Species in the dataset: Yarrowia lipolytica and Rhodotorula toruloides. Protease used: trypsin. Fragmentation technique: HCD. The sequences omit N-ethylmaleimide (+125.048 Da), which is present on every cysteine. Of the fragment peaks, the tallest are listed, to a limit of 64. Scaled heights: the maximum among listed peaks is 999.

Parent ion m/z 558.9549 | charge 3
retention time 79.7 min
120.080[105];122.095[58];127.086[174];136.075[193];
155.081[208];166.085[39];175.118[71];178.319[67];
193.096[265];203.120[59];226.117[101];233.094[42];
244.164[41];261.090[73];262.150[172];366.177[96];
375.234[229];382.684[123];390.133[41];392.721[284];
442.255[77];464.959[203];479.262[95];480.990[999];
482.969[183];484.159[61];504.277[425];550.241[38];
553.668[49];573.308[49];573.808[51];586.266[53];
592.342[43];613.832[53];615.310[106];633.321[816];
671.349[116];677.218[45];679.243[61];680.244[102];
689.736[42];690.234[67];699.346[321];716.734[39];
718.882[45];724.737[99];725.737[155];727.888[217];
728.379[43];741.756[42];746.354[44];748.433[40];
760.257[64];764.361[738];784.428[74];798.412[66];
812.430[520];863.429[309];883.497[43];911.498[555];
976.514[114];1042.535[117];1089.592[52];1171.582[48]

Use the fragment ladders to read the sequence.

With m/z 558.9549 and charge 3+, the precursor has a neutral mass of 1673.843 Da.

y-ion series, C-terminus onward, starting at 19.018 (water plus a proton):
y1 175.118: +156.100 = R
y2 262.150: +87.032 = S
y3 375.234: +113.084 = L/I
y4 504.277: +129.043 = E
y5 633.321: +129.044 = E
y6 764.361: +131.040 = M
y7 863.429: +99.068 = V
y8 976.514: +113.085 = L/I
y9 1089.592: +113.078 = L/I
Final y -> MH+: 585.26 = a gap of unknown composition

From a start of one proton (1.007), the b ions read from the N-terminal end:
b ion 586.266: +585.259 = a gap of unknown composition
b ion 699.346: +113.080 = L/I
b ion 812.430: +113.084 = L/I
b ion 911.498: +99.068 = V
b ion 1042.535: +131.037 = M
b ion 1171.582: +129.047 = E

What the steps support is <585.259>LLVMEELSR; they leave the rest open. Each L may be isoleucine.

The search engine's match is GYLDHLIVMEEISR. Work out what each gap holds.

- GYLDH: calculated 585.255, observed 585.259
Calculated mass 1673.845 Da; observed 1673.843 Da.

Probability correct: 99%
What each peak is:
  136.075 imm. Y
  175.118 y1
  193.096 a2
  233.094 int(ME-CO)
  261.090 int(ME)
  262.150 y2
  366.177 int(LDH)
  375.234 y3
  382.684 y6 2+
  390.133 int(MEE)
  479.262 int(LDHL)
  504.277 y4
  586.266 b5
  613.832 y10 2+
  615.310 y5-H2O
  633.321 y5
  671.349 y11 2+
  699.346 b6
  718.882 y12-H2O 2+
  727.888 y12 2+
  746.354 y6-H2O
  764.361 y6
  812.430 b7
  863.429 y7
  911.498 b8
  976.514 y8
  1042.535 b9
  1089.592 y9
  1171.582 b10